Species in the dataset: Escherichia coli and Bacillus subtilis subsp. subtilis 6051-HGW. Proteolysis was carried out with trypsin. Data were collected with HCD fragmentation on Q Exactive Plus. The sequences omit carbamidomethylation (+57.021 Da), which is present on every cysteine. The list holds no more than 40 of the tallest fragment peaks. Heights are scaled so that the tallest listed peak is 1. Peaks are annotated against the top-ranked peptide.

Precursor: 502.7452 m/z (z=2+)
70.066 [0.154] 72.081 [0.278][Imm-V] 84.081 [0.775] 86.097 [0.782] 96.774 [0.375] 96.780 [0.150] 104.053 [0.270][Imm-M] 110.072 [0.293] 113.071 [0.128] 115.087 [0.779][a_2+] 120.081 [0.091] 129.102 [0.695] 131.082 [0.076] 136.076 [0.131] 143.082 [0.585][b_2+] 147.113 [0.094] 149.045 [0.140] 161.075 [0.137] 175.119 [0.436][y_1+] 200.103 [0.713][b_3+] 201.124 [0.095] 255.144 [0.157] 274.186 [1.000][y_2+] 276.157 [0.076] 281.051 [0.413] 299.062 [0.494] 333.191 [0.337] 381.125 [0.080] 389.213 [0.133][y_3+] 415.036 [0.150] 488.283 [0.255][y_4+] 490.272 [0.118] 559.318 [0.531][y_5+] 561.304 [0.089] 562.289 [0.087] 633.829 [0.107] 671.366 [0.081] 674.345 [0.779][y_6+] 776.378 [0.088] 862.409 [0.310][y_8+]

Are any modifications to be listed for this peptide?
The answer is no.

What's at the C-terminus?
R, arginine.

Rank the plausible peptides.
{"AAGMDAVDVR": "99%"}

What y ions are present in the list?
y1, y2, y3, y4, y5, y6 and y8.